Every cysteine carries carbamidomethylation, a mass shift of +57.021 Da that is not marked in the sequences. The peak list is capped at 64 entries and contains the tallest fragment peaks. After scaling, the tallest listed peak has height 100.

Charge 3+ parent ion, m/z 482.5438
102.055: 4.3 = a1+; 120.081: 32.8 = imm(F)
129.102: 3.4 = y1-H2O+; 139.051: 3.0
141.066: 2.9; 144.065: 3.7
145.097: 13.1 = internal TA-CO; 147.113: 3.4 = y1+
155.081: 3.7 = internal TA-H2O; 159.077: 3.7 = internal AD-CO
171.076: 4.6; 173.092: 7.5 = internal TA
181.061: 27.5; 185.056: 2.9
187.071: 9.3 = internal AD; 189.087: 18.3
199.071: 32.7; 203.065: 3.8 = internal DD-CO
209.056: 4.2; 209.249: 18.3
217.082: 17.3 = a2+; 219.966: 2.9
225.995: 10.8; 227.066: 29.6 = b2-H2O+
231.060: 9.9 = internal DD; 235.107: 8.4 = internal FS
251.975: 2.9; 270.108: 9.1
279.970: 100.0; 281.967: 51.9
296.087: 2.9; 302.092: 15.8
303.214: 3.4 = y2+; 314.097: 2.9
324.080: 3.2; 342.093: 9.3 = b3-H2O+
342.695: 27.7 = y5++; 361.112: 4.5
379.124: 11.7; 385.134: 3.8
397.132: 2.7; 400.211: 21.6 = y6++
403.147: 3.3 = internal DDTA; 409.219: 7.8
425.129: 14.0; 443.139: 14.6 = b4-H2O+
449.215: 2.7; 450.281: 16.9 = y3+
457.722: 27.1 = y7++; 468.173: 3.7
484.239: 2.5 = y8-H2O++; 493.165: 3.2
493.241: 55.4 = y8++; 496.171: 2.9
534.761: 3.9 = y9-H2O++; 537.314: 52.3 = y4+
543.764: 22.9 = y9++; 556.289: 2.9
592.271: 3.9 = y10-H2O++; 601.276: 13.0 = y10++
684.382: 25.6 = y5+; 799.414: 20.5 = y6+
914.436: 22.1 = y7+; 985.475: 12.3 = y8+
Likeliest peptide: EDDTADDFSFRK, almost certain, 99%
Elemental formula: C61H88N16O25
Bonds covered: 10 of 11
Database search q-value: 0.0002
Measured neutral mass: 1444.610 Da
Order not shown by the fragments: E1-D2

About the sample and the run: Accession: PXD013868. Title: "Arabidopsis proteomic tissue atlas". The biological source of the sample is Arabidopsis thaliana. Conditions of this sample: strain: Columbia-0; genotype: wild type. The enzyme used for digestion was trypsin. Data were collected with HCD fragmentation on Q Exactive HF.